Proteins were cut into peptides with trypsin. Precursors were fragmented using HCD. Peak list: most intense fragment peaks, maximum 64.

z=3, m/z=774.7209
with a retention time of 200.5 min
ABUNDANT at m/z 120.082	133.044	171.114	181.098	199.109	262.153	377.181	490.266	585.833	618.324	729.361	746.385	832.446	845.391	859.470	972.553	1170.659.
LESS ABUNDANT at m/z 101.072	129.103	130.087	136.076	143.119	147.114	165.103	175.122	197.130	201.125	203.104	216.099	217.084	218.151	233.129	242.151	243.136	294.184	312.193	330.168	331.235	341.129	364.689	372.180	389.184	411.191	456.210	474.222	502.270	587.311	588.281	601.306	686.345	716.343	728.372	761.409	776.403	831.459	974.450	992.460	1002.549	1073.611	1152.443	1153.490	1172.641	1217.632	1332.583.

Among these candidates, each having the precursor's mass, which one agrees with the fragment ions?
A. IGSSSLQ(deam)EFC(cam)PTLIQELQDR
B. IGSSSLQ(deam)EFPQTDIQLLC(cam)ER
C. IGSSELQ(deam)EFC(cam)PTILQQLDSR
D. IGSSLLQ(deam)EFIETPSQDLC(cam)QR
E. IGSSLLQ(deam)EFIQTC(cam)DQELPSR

The peptide is IGSSELQ(deam)EFC(cam)PTILQQLDSR (C).

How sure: 99%
Fragment annotation: y2 = 262.153; y7 = 859.470; y6 = 746.385; y5 = 618.324; Imm-F = 120.082; Imm-C(cam) = 133.044; y10 = 1170.659; int. PT-18 = 181.098; b2 = 171.114; y3 = 377.181; y4 = 490.266; y8 = 972.553; y10(2+) = 585.833; b8 = 845.391; int. PT = 199.109; y6-17 = 729.361; b9 = 992.460; int. LQ = 242.151; int. PTI-18 = 294.184; b6 = 587.311; y5-17 = 601.306; y1 = 175.122; a2 = 143.119; y9 = 1073.611; b7 = 716.343; b12-18 = 1332.583; b9-18 = 974.450; y6-18(2+) = 364.689; Imm-Q = 101.072; b5 = 474.222; b5-18 = 456.210; int. SEL = 330.168; y6-18 = 728.372; int. EL = 243.136; int. ELQ(deam) = 372.180; int. PTI = 312.193; int. SE = 217.084